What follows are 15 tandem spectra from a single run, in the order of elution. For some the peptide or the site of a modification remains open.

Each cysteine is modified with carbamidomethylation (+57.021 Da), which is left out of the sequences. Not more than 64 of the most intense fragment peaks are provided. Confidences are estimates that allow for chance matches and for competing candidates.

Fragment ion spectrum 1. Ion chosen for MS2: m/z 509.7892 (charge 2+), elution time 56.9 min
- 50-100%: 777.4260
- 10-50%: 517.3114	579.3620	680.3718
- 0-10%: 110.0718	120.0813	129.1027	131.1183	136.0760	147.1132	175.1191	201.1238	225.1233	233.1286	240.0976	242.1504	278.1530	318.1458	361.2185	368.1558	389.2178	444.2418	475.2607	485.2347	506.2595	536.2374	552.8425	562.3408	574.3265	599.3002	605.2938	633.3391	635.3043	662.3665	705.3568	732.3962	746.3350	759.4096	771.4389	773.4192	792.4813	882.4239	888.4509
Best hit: LQPYGVSVR
ID confidence: 99%
Runners-up: n/a
Fragment matches: 777.4260 = y7; 680.3718 = y6; 517.3114 = y5; 759.4096 = y7-H2O; 175.1191 = y1; 888.4509 = y8-NH3; 389.2178 = y7²⁺; 136.0760 = imm Y; 242.1504 = b2; 225.1233 = b2-NH3; 318.1458 = int PYG; 444.2418 = y8-H2O²⁺; 485.2347 = b4-NH3; 662.3665 = y6-H2O; 361.2185 = y3

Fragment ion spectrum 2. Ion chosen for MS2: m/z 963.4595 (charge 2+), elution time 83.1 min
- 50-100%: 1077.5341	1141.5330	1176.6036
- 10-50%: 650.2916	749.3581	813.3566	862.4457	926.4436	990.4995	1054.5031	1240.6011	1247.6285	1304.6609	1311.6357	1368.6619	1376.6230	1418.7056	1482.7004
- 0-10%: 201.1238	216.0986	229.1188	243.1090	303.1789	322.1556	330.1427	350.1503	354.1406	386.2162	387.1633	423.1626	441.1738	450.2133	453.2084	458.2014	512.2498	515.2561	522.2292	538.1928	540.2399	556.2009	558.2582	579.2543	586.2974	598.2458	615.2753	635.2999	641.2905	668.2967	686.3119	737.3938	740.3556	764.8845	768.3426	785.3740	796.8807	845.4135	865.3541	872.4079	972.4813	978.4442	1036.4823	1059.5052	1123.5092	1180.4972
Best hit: DISQNGAVSQLYAEM(ox)AGR
ID confidence: 99%
Runners-up: n/a
Fragment matches: 1077.5341 = y10-CH4SO; 1141.5330 = y10; 1176.6036 = y11-CH4SO; 1304.6609 = y13-CH4SO; 1418.7056 = y14-CH4SO; 1240.6011 = y11; 1368.6619 = y13; 813.3566 = y7; 1482.7004 = y14; 926.4436 = y8; 749.3581 = y7-CH4SO; 862.4457 = y8-CH4SO; 990.4995 = y9-CH4SO; 1054.5031 = y9; 1311.6357 = y12; 650.2916 = y6; 1123.5092 = y10-H2O; 586.2974 = y6-CH4SO; 579.2543 = y5; 1036.4823 = y9-H2O; 668.2967 = b7-H2O; 201.1238 = a2; 598.2458 = b6-NH3; 450.2133 = y4; 540.2399 = b5-H2O; 686.3119 = b7; 229.1188 = b2; 515.2561 = y5-CH4SO; 386.2162 = y4-CH4SO; 558.2582 = b5; 615.2753 = b6; 216.0986 = int SQ; 243.1090 = int QN; 303.1789 = y3; 785.3740 = b8; 387.1633 = int SQNG; 796.8807 = y15-H2O²⁺; 872.4079 = b9; 330.1427 = int SQN

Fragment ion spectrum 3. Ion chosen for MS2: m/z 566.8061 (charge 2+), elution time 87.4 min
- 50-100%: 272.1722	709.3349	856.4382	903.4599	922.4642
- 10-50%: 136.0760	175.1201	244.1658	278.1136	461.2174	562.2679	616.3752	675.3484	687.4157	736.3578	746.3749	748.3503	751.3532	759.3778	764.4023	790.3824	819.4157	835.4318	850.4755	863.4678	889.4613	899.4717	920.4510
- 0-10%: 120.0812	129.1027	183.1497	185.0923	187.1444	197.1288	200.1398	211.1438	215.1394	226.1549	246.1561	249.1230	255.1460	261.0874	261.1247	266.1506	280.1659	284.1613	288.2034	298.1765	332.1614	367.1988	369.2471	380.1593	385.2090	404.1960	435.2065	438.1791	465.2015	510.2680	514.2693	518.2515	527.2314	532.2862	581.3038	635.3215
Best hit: IPSVTFTDPR
ID confidence: 50%
Runners-up: LPSVTFTDPR (50%)
The I/L forms fit the peaks equally well.
Fragment matches, taking the likeliest candidate: 272.1722 = y2; 922.4642 = y8; 736.3578 = y6; 175.1201 = y1; 835.4318 = y7; 120.0812 = imm F; 635.3215 = y5; 298.1765 = b3; 266.1506 = int PSV-H2O; 255.1460 = y2-NH3; 385.2090 = int PSVT; 510.2680 = y9²⁺; 183.1497 = a2; 211.1438 = b2; 280.1659 = b3-H2O; 284.1613 = int PSV; 465.2015 = int TFTD

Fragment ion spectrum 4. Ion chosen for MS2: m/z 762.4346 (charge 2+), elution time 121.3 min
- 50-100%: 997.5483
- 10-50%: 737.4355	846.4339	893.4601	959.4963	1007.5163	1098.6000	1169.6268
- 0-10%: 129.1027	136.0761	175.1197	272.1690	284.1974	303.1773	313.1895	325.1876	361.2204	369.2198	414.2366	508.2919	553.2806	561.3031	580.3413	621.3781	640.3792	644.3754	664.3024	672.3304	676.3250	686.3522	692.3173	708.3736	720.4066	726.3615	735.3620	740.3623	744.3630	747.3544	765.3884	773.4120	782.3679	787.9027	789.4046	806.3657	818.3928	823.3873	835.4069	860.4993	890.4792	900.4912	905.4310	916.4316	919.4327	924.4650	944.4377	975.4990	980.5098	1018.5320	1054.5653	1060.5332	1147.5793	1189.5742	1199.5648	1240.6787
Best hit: GLIAATPYPPPISAR
ID confidence: 99%
Runners-up: n/a
Fragment matches: 997.5483 = y9; 1098.6000 = y10; 737.4355 = y7; 1169.6268 = y11; 900.4912 = y8; 1240.6787 = y12; 720.4066 = y7-NH3; 369.2198 = y7²⁺; 980.5098 = y9-NH3; 175.1197 = y1; 640.3792 = y6; 284.1974 = b3; 136.0761 = imm Y
Likely co-fragmented peptide: SSTTSTWELLDQR/2 at m/z 762.37, with 303.1773 = y2; 644.3754 = y5; 773.4120 = y6; 959.4963 = y7; 1147.5793 = y9

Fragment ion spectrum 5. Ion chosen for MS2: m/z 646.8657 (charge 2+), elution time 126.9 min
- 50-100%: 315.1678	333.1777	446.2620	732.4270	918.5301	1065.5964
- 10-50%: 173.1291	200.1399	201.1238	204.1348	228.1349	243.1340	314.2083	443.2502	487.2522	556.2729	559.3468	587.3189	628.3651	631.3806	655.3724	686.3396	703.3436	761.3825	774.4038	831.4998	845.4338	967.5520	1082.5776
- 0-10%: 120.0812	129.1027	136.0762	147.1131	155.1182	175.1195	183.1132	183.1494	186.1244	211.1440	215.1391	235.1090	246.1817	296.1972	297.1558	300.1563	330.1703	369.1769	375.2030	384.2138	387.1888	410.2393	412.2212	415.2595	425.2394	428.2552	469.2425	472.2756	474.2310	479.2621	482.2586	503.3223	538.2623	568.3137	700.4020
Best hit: NIFSVTGASAVVK
ID confidence: 99%
Runners-up: n/a
Fragment matches: 1065.5964 = y11; 732.4270 = y8; 918.5301 = y10; 200.1399 = a2; 631.3806 = y7; 831.4998 = y9; 228.1349 = b2; 375.2030 = b3; 129.1027 = y1-H2O; 120.0812 = imm F; 503.3223 = y5; 147.1131 = y1; 246.1817 = y2

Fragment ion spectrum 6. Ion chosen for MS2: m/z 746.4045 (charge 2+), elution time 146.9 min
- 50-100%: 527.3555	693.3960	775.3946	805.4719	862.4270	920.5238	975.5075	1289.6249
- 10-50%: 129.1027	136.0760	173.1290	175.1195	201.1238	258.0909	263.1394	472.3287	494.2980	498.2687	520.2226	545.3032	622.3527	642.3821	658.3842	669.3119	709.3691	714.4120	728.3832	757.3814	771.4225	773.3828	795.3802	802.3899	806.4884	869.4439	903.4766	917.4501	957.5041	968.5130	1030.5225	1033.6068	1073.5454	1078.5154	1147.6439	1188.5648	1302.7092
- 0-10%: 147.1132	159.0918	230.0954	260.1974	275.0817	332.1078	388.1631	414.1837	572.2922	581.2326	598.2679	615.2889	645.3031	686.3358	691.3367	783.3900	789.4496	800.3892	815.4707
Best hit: LACNLNLAQAYLK
ID confidence: 99%
Runners-up: n/a
Fragment matches: 920.5238 = y8; 693.3960 = y6; 1033.6068 = y9; 1147.6439 = y10; 806.4884 = y7; 494.2980 = y4; 622.3527 = y5; 129.1027 = y1-H2O; 669.3119 = b6-NH3; 136.0760 = imm Y; 686.3358 = b6; 388.1631 = int CNL; 147.1132 = y1; 789.4496 = y7-NH3; 260.1974 = y2; 572.2922 = b5

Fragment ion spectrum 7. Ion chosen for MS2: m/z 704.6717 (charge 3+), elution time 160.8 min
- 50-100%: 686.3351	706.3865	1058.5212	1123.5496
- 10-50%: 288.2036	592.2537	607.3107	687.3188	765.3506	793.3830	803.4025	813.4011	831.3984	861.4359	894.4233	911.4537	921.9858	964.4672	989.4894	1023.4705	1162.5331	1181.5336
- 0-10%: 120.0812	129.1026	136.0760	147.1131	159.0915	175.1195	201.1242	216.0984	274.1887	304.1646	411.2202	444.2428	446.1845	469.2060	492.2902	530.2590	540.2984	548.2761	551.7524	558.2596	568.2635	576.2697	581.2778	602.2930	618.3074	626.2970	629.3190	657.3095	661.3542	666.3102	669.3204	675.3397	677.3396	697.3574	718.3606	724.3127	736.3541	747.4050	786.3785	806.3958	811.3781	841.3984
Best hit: M(ox)VDTLVQQGTETGEDFLGR
ID confidence: 99%
Runners-up: n/a
Fragment matches: 793.3830 = y7; 894.4233 = y8; 1181.5336 = y11; 1023.4705 = y9; 607.3107 = y5; 803.4025 = b7; 576.2697 = b5; 558.2596 = b5-H2O; 675.3397 = b6; 736.3541 = y6; 492.2902 = y4; 786.3785 = b7-NH3; 718.3606 = y6-H2O; 175.1195 = y1; 120.0812 = imm F; 304.1646 = y5²⁺; 548.2761 = a5

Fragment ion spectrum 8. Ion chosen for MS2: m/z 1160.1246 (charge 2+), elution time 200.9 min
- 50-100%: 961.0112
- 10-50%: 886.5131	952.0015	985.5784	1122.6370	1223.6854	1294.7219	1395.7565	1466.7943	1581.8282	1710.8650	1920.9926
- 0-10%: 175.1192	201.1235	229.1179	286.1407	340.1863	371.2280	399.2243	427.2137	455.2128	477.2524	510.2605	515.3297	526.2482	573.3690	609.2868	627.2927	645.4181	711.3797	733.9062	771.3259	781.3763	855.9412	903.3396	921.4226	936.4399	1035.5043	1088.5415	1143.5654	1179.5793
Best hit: DLGLPLEDATATHVGNAASIVVR
ID confidence: 99%
Runners-up: n/a
Fragment matches: 961.0112 = y19²⁺; 1920.9926 = y19; 886.5131 = y9; 1122.6370 = y11; 1223.6854 = y12; 1395.7565 = y14; 1294.7219 = y13; 985.5784 = y10; 1466.7943 = y15; 1581.8282 = y16; 952.0015 = y19-H2O²⁺; 1710.8650 = y17; 733.9062 = y15²⁺; 455.2128 = int PLED; 286.1407 = b3; 1179.5793 = b12-H2O; 855.9412 = y17²⁺; 526.2482 = int PLEDA; 573.3690 = y5; 340.1863 = int PLE; 229.1179 = b2; 201.1235 = a2; 175.1192 = y1; 399.2243 = b4; 371.2280 = a4

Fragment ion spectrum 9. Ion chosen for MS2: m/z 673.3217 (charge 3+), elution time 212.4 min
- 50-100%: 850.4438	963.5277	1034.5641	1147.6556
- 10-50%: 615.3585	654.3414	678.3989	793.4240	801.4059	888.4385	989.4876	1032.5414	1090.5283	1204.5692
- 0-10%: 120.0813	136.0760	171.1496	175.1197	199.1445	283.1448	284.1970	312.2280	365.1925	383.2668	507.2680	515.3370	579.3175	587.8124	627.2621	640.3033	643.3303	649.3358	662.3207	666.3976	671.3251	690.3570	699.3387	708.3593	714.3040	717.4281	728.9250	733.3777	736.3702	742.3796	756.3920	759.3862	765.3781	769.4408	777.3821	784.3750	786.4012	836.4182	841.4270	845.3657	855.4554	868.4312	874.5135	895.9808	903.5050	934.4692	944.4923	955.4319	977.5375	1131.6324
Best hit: SSM(ox)EILHNTTSFFNAFR
ID confidence: 99%
Runners-up: n/a
Fragment matches: 888.4385 = y7; 1204.5692 = y10; 654.3414 = y5; 801.4059 = y6; 1090.5283 = y9; 989.4876 = y8; 671.3251 = y11²⁺; 507.2680 = y4; 120.0813 = imm F; 662.3207 = y11-H2O²⁺; 784.3750 = y6-NH3; 175.1197 = y1

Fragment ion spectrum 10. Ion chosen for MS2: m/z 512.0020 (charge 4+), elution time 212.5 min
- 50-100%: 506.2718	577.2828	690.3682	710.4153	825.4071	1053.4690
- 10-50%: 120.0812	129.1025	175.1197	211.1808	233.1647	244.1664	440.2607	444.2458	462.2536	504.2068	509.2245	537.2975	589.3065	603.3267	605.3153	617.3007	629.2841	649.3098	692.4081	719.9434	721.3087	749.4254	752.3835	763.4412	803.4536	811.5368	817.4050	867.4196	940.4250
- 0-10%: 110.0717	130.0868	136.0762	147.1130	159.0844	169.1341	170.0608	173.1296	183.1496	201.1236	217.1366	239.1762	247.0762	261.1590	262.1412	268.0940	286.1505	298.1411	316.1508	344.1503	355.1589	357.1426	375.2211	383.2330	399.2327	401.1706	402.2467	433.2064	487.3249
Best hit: TTGDFIILMDADFSHHPK
ID confidence: 90%
Runners-up: n/a
Fragment matches: 1053.4690 = y9; 120.0812 = imm F; 867.4196 = y7; 752.3835 = y6; 244.1664 = y2; 504.2068 = b5-H2O; 605.3153 = y5; 617.3007 = b6-H2O; 129.1025 = y1-H2O; 649.3098 = y11²⁺; 509.2245 = int FSHH; 147.1130 = y1; 433.2064 = y11³⁺; 110.0717 = imm H; 130.0868 = y1-NH3; 357.1426 = b4-H2O
Likely co-fragmented peptide: KQDKPIMQSIALLDSLDK/4 at m/z 511.54, with 262.1412 = y2; 462.2536 = y4; 577.2828 = y5; 690.3682 = y6; 803.4536 = y7

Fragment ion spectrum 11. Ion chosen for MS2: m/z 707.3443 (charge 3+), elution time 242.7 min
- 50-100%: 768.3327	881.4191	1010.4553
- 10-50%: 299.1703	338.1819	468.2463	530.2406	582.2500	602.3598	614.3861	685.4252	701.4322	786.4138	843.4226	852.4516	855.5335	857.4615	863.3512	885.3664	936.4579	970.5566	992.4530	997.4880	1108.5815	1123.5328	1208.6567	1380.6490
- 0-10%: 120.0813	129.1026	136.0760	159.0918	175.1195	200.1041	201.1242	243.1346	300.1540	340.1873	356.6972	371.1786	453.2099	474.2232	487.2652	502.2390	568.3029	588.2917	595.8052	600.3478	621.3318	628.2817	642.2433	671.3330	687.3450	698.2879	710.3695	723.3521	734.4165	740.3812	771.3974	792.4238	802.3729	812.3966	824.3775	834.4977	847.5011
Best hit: AQVACPIEQIELWEDYR
ID confidence: 99%
Runners-up: n/a
Fragment matches: 1010.4553 = y7; 768.3327 = y5; 881.4191 = y6; 1380.6490 = y10; 338.1819 = y2; 1123.5328 = y8; 992.4530 = y7-H2O; 582.2500 = y4; 530.2406 = b5; 468.2463 = int PIEQ; 997.4880 = b9; 299.1703 = b3; 710.3695 = int PIEQIE; 453.2099 = y3; 740.3812 = b7; 200.1041 = b2; 175.1195 = y1; 159.0918 = imm W; 723.3521 = b7-NH3; 136.0760 = imm Y; 340.1873 = int PIE; 371.1786 = int CPI; 243.1346 = int IE

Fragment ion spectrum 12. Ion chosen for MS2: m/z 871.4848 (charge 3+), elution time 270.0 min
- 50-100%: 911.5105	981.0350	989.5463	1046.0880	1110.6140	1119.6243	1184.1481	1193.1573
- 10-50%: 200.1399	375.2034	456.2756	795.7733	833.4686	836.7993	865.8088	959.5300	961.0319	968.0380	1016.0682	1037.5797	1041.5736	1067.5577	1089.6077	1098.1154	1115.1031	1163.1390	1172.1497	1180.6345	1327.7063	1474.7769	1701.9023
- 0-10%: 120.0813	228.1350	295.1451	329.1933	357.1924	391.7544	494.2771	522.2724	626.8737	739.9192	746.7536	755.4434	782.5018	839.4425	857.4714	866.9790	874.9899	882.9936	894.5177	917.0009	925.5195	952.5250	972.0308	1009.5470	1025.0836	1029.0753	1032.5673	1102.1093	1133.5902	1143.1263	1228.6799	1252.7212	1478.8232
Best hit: NLFFIGATNRPELLDEALLRPGR
ID confidence: 99%
Runners-up: n/a
Fragment matches: 989.5463 = y18²⁺; 1119.6243 = y20²⁺; 1193.1573 = y21²⁺; 1046.0880 = y19²⁺; 981.0350 = y18-NH3²⁺; 1110.6140 = y20-H2O²⁺; 1184.1481 = y21-H2O²⁺; 1037.5797 = y19-NH3²⁺; 795.7733 = y21³⁺; 1701.9023 = b15; 375.2034 = b3; 865.8088 = p-NH3³⁺; 456.2756 = y8²⁺; 833.4686 = y22³⁺; 200.1399 = a2; 961.0319 = y17²⁺; 746.7536 = y20³⁺; 1478.8232 = y13; 952.5250 = y17-NH3²⁺; 925.5195 = y16²⁺; 228.1350 = b2; 894.5177 = y8-NH3; 522.2724 = b4; 739.9192 = y13²⁺; 917.0009 = y16-NH3²⁺; 782.5018 = y7; 391.7544 = y7²⁺; 329.1933 = y3; 1009.5470 = y9-NH3; 626.8737 = y11²⁺; 120.0813 = imm F; 874.9899 = y15²⁺; 494.2771 = a4; 295.1451 = int FF; 357.1924 = b3-H2O

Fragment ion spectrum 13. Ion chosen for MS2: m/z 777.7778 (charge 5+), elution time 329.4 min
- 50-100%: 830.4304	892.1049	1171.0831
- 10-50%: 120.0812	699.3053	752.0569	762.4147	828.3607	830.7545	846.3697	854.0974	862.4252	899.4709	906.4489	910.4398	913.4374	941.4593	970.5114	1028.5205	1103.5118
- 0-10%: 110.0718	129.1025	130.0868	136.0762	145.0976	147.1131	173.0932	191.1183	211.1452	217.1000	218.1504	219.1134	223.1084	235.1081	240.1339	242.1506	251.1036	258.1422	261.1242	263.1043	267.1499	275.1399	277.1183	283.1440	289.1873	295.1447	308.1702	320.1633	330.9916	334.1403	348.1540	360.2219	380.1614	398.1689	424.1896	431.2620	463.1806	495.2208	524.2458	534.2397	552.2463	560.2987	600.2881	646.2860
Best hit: TAFSYFFEAFDAFSAQDAAHHSQRPPSAAGAAVAAAAK
ID confidence: 90%
Runners-up: n/a
Fragment matches: 892.1049 = y28³⁺; 1171.0831 = y25²⁺; 899.4709 = y19²⁺; 762.4147 = y17²⁺; 970.5114 = y21²⁺; 120.0812 = imm F; 846.3697 = b7-H2O; 752.0569 = y24³⁺; 699.3053 = b6-H2O; 334.1403 = int AFD; 398.1689 = int FSY; 552.2463 = b5-H2O; 380.1614 = int FSY-H2O; 495.2208 = int FFEA; 360.2219 = y4; 431.2620 = y5; 424.1896 = int FFE; 136.0762 = imm Y; 145.0976 = y3²⁺; 173.0932 = b2; 289.1873 = y3; 348.1540 = int FEA; 463.1806 = int EAFD; 277.1183 = int FE; 267.1499 = int FF-CO; 147.1131 = y1; 295.1447 = int FF; 129.1025 = y1-H2O; 263.1043 = int FD; 191.1183 = int AF-CO; 320.1633 = b3; 235.1081 = int FS; 218.1504 = y2; 242.1506 = int AAV; 223.1084 = int SY-CO; 251.1036 = int SY; 110.0718 = imm H; 219.1134 = int AF; 130.0868 = y1-NH3

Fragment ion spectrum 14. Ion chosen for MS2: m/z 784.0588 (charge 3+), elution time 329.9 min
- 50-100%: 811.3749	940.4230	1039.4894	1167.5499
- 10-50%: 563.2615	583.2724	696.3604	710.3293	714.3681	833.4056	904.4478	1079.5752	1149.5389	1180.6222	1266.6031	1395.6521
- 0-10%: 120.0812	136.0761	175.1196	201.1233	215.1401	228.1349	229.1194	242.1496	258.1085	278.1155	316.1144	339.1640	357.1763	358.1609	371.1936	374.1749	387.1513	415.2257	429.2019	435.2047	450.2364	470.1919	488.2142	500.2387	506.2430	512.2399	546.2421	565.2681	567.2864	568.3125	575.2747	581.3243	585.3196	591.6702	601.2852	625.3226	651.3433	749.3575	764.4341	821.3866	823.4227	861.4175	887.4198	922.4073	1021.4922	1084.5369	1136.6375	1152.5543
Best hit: IDEAATILQEVQVETFGAMER
ID confidence: 99%
Runners-up: n/a
Fragment matches: 940.4230 = y8; 1039.4894 = y9; 1167.5499 = y10; 811.3749 = y7; 563.2615 = y5; 1149.5389 = y10-H2O; 1266.6031 = y11; 710.3293 = y6; 696.3604 = b7-H2O; 583.2724 = b6-H2O; 1395.6521 = y12; 714.3681 = b7; 1021.4922 = y9-H2O; 922.4073 = y8-H2O; 601.2852 = b6; 506.2430 = y4; 357.1763 = int QEV; 229.1194 = b2; 316.1144 = int DEA; 120.0812 = imm F; 371.1936 = int LQE; 387.1513 = int DEAA; 575.2747 = y10-H2O²⁺; 175.1196 = y1; 546.2421 = y5-NH3; 228.1349 = int VQ; 242.1496 = int LQ; 435.2047 = y3; 358.1609 = b3; 429.2019 = b4; 258.1085 = int QE; 500.2387 = b5; 201.1233 = a2; 215.1401 = int TI

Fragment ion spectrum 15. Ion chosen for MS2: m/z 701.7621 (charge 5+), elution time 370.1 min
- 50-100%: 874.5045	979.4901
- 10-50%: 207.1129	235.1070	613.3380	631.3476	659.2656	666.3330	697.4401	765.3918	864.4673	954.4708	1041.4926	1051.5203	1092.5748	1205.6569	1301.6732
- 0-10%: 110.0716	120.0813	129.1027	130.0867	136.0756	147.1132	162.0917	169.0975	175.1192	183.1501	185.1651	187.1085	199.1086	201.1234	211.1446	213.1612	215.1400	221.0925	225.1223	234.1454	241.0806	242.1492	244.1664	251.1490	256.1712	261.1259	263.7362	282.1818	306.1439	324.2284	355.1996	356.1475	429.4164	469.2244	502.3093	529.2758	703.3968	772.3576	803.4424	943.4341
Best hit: YGTPEELQELVDTAHSM(ox)GIIVLLDVVHSHASK
ID confidence: 90%
Runners-up: n/a
Fragment matches: 979.4901 = y9; 1092.5748 = y10; 1205.6569 = y11; 666.3330 = y6; 864.4673 = y8; 765.3918 = y7; 659.2656 = b6-H2O; 529.2758 = y5; 772.3576 = b7-H2O; 356.1475 = int PEE; 110.0716 = imm H; 129.1027 = y1-H2O; 136.0756 = imm Y; 147.1132 = y1; 221.0925 = b2; 234.1454 = y2; 130.0867 = y1-NH3

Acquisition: Organisms in this study: Homo sapiens and Toxoplasma gondii RH. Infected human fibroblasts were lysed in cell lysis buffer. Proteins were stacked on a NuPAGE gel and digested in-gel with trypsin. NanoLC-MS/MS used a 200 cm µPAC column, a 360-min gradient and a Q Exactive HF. Sample details: strain: RH AP2XII-1 mAID / AP2XI-2 mAID; material: infected human foreskin fibroblast cells; genotype: AP2XII-1 and AP2XI-2 conditional double knockdown (auxin-inducible degron); treatment: indole-3-acetic acid (AP2 depletion); time: 48 h; medium: DMEM with 10% fetal bovine serum. The digesting enzyme was trypsin. Instrument: Q Exactive HF.